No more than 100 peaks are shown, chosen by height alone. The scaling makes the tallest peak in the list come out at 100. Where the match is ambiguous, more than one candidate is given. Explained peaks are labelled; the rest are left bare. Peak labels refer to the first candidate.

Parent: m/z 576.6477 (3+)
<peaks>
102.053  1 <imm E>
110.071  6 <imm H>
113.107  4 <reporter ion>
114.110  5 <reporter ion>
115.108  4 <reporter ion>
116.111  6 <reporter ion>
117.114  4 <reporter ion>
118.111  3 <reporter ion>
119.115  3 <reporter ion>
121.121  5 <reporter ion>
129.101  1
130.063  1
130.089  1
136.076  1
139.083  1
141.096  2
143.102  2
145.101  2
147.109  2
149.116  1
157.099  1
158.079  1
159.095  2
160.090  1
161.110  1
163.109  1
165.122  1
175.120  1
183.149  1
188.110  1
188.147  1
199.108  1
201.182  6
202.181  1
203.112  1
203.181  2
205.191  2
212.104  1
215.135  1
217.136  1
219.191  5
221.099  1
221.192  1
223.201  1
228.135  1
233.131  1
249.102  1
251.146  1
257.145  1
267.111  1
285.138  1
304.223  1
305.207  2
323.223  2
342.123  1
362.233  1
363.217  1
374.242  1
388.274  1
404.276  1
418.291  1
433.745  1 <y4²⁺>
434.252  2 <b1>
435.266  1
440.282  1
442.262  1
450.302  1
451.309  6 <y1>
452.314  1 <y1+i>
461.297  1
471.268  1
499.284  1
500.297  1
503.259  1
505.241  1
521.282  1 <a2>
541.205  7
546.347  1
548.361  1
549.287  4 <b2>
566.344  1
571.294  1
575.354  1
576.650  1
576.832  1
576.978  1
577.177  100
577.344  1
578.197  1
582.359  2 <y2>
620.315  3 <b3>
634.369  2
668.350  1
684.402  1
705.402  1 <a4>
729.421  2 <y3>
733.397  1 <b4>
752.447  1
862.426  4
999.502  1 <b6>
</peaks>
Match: [iTRAQ8plex]-EDAIEHFMK[iTRAQ8plex]
Match confidence: almost certain
Modifications: an iTRAQ 8-plex tag on the N-terminus and an iTRAQ 8-plex tag on K9; Theoretical neutral mass: 1726.9174 Da; Precursor mass error: +2.3 ppm; Protein: Poly [ADP-ribose] polymerase 1 (PARP1, P09874); Location: 608-616; Protein's organism: Homo sapiens; Observed mass: 1726.921 Da; Order taken from the database: none

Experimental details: The material is from Homo sapiens. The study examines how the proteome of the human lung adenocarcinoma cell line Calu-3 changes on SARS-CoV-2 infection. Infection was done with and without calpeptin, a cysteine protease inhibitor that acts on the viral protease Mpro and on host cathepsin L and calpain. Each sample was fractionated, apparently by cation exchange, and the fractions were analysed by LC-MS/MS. Digestion was done with trypsin. What were the spectra measured on? TripleTOF 5600.